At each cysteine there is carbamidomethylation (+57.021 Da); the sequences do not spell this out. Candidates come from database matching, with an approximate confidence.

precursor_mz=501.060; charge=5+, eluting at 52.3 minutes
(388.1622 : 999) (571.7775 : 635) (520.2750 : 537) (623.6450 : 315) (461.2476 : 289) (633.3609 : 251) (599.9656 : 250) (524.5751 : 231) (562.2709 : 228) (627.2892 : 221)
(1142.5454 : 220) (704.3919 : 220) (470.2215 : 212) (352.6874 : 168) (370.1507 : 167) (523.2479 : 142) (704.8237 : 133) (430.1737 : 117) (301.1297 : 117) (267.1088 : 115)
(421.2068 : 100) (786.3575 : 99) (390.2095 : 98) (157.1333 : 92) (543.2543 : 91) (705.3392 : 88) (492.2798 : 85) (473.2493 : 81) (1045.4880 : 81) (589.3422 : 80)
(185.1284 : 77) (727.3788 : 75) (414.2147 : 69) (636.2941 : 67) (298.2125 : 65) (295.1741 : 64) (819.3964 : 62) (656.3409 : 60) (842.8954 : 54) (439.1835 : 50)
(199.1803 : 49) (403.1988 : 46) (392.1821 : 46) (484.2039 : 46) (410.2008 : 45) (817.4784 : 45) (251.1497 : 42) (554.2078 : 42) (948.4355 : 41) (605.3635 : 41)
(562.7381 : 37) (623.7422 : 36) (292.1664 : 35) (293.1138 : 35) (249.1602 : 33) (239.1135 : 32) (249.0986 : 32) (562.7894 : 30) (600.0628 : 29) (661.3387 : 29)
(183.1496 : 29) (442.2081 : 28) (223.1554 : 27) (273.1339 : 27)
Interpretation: KYEVLALLYHEPPEDDKASQR
P(correct): 99%
Mods: none
Molecular formula: C112H173N29O36
Calculated mass: 2500.2598 Da
Matched intensity: 77%
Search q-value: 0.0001
Protein: Calsequestrin-1 (Casq1, O09165)
Protein positions: 63-83
Measured neutral mass: 2500.264 Da
Peak identities:
157.1333: internal LA-CO
185.1284: internal LA
239.1135: internal HE-CO
249.0986: internal HE-H2O
267.1088: internal HE
273.1339: internal YH-CO
292.1664: b2
293.1138: internal YE
295.1741: y5²⁺
298.2125: internal LAL
301.1297: internal YH
352.6874: y6²⁺
390.2095: y3
392.1821: internal YEV
403.1988: b3-H2O
410.2008: y7²⁺
414.2147: internal LYH
421.2068: b3
430.1737: internal YHE
439.1835: internal PPED
461.2476: y4
470.2215: y12³⁺
492.2798: a4
520.2750: b4
523.2479: y9²⁺
524.5751: y13³⁺
543.2543: internal LYHE
554.2078: internal PPEDD
562.2709: y14³⁺
571.7775: y10²⁺
589.3422: y5
599.9656: b15³⁺
605.3635: a5
623.6450: y16³⁺
627.2892: y11-H2O²⁺
633.3609: b5
636.2941: y11²⁺
661.3387: y17³⁺
704.3919: b6
704.8237: y12²⁺
786.3575: y13²⁺
817.4784: b7
819.3964: y7
842.8954: y14²⁺
948.4355: y8
1045.4880: y9
1142.5454: y10

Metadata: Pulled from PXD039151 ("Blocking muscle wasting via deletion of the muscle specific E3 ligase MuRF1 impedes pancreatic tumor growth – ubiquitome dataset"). Biological source: Mus musculus. Sample conditions: material: tibialis anterior muscle (pooled); extract: diGly (K-ε-GG) ubiquitin remnant peptide enrichment. The proteins had been digested by trypsin. Instrument = Orbitrap Fusion Lumos; fragmentation = HCD.